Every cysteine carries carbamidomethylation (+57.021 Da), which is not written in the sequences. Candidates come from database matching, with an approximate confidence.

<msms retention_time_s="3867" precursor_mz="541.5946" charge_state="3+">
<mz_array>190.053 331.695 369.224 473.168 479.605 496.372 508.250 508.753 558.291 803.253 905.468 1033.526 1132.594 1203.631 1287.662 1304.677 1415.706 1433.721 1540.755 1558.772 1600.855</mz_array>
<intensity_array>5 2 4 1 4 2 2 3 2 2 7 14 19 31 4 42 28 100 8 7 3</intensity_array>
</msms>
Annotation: 369.224 y3+ +PPR, 331.695 y5++ +HR, 905.468 y8+ +GGE, 1033.526 y9+ +Q, 1132.594 y10+ +V, 1203.631 y11+ +A, 1304.677 y12+ +T, 1433.721 y13+ +E, 190.053 b1+ +[+42.0106]-M[+15.9949], 508.753 y9-NH3++, 558.291 y10-NH3++, 1287.662 y12-NH3+, 1415.706 y13-H2O+, 473.168 b4-H2O+
Best candidate: [+42.0106]-M[+15.9949]ETAVQGGEHRPPR (0.99)
PTMs: acetylation on the N-terminus and oxidation on M1 | Chemical formula: C66H107N23O23S | Monoisotopic mass: 1621.7631 Da | Precursor mass error: -0.7 ppm | Share of listed intensity explained: 91% | Bonds covered: 8 of 13 | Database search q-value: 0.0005 | Species: Physcomitrium patens | Precursor neutral mass: 1621.762 Da | Stretches of unproven order: G7-E9, H10-R11, P12-R14

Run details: The material is from Physcomitrium patens. Digestion was done with trypsin. The peptides were measured on LTQ Orbitrap Velos.